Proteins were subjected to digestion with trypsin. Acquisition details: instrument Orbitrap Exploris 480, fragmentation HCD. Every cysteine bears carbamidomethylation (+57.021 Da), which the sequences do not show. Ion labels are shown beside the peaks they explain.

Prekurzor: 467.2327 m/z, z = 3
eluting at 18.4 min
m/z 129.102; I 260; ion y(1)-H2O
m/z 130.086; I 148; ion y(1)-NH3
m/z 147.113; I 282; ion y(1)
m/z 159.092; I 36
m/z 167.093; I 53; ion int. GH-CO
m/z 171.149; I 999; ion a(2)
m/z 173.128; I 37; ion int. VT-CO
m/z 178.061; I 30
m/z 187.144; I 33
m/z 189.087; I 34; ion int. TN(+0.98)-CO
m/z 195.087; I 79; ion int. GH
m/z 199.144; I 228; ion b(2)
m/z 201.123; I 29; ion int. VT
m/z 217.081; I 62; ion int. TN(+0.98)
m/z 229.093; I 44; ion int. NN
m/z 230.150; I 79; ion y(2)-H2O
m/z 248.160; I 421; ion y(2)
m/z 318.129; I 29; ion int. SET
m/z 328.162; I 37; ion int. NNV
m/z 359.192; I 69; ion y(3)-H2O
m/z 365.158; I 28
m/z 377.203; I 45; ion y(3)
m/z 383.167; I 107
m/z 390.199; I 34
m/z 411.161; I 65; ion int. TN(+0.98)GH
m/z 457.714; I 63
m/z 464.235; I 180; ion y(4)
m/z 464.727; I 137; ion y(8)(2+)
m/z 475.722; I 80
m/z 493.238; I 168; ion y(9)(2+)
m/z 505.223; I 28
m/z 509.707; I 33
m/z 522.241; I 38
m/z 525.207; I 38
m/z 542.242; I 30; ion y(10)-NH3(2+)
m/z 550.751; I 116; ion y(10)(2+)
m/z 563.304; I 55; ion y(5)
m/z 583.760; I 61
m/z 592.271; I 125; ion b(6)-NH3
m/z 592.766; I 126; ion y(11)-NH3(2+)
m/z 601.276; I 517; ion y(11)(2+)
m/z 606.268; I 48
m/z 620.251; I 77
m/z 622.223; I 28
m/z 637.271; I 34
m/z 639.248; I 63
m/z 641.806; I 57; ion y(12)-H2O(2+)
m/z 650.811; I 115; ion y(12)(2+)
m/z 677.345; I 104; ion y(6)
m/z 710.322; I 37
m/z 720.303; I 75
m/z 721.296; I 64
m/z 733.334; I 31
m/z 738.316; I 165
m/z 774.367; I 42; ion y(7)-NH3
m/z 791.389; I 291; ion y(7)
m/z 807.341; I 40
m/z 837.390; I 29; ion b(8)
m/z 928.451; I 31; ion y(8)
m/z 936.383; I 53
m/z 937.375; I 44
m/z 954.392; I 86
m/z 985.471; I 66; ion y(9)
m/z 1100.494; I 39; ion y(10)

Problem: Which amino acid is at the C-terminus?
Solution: K (lysine).

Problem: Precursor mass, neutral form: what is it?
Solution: 1398.676 Da, which is the difference m/z − 1.00728 multiplied by 3.

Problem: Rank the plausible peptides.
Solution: {"VVTN(+0.98)GHNNVSETK": "99%"}